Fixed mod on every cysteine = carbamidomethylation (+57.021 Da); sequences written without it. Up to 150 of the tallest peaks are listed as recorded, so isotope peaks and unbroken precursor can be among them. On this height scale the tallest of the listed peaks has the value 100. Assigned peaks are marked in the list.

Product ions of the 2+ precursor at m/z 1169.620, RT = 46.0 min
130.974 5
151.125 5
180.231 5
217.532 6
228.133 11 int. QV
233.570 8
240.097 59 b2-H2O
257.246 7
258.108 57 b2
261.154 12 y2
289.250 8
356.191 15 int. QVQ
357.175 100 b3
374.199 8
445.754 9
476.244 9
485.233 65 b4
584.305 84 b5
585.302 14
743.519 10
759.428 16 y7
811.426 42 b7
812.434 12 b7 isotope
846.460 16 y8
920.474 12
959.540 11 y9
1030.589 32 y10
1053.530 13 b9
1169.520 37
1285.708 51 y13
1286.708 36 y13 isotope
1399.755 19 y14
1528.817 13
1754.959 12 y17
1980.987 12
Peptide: [Acetyl]-SQVQVQVQNPSAALSGSQILNK, probability 0.99
PTMs: acetylation on the N-terminus
Calculated mass: 2337.2288 Da
Explained intensity: 80%
Bond coverage: 12 of 21
Protein match: Double-stranded RNA-binding protein Staufen homolog 1 (STAU1, O95793)
Position in protein: 2-23
Neutral mass: 2337.225 Da
Order taken from the database: S1-Q2, Q6-V7, P10-A12, G16-L20, N21-K22

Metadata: Species of origin: Homo sapiens. Protein digestion was performed with trypsin. Acquired with HCD fragmentation.